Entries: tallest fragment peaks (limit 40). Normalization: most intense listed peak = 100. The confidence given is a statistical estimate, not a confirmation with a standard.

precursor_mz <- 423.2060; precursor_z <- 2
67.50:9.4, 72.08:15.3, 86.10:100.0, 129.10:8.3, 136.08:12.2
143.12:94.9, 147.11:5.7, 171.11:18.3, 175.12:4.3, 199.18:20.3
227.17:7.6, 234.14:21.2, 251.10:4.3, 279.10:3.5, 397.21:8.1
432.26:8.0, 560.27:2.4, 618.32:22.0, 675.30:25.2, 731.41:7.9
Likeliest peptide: GLDYYSK
Confidence: very strong
Error: +0.9 ppm
Species: Pseudomonas putida
Fragment annotation: 147.11 (y1), 234.14 (y2), 397.21 (y3), 560.27 (y4), 675.30 (y5), 171.11 (b2), 129.10 (y1-H2O), 143.12 (a2), 251.10 (YS internal), 279.10 (DY internal), 86.10 (imm. L/I), 136.08 (imm. Y)

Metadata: Source organism: Pseudomonas putida KT2440. Peptides were generated by digestion with trypsin. Measurements were performed with LTQ Orbitrap XL as the instrument.